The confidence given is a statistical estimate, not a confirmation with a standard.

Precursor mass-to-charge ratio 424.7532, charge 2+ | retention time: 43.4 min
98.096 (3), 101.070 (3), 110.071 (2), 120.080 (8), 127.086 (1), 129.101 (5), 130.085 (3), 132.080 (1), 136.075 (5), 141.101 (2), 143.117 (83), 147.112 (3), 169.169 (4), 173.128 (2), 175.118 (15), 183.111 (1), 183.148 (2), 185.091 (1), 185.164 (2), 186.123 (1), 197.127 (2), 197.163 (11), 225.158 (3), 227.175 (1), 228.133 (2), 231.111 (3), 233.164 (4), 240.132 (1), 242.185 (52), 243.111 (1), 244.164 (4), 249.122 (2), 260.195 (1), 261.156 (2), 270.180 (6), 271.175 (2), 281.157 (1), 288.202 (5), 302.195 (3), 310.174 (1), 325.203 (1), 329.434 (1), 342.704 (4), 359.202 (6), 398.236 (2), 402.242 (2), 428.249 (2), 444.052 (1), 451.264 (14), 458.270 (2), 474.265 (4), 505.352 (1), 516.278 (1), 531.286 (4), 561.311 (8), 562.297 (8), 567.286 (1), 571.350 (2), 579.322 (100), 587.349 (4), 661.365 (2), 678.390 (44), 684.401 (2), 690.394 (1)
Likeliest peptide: VLGQYLR, probability 35%
Observed mass: 847.492 Da
Annotation: y1 = 175.118, y2 = 288.202, y3 = 451.264, y4 = 579.322, b3 = 270.180, b4 = 398.236, y2-NH3 = 271.175, y4-H2O = 561.311, y4-NH3 = 562.297, a2 = 185.164, a3 = 242.185, immonium Q = 101.070, immonium Y = 136.075

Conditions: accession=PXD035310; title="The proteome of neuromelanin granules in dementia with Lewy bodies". Species sampled: Homo sapiens. Exploratory study of the proteome of neuromelanin granules and the surrounding substantia nigra tissue, isolated by laser microdissection from post-mortem brains of dementia with Lewy bodies cases and healthy controls. Global label-free data-dependent proteomics was validated by targeted parallel reaction monitoring. The proteins were cleaved with trypsin. How were the spectra acquired? On Orbitrap Fusion Lumos, using HCD.